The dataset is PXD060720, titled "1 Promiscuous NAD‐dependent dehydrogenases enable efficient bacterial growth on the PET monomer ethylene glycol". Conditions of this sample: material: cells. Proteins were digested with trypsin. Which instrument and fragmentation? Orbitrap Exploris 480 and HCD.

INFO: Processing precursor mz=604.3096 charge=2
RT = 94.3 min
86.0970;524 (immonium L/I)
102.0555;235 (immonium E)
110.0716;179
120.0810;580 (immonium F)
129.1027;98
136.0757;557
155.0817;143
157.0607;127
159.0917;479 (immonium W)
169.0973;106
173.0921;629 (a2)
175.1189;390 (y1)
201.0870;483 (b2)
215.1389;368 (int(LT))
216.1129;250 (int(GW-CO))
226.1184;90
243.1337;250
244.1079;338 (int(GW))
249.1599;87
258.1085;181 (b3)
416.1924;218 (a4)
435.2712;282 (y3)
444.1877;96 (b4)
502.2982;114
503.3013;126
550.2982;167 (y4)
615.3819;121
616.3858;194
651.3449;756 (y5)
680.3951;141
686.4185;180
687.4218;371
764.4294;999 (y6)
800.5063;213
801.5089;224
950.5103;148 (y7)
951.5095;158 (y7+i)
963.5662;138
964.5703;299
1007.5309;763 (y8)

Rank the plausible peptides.
AEGWLTDFLR
Confidence in the match: 99%
Other contenders: none found

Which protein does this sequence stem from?
Putative transcriptional regulator, IclR family (Pden_3231, A1B718), residues 184 to 193.

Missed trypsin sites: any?
The peptide contains none.

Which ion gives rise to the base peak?
m/z 764.4294, ion y6, the last 6 residues (LTDFLR), charge 1+.

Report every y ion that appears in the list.
y1, y3, y4, y5, y6, y7 and y8.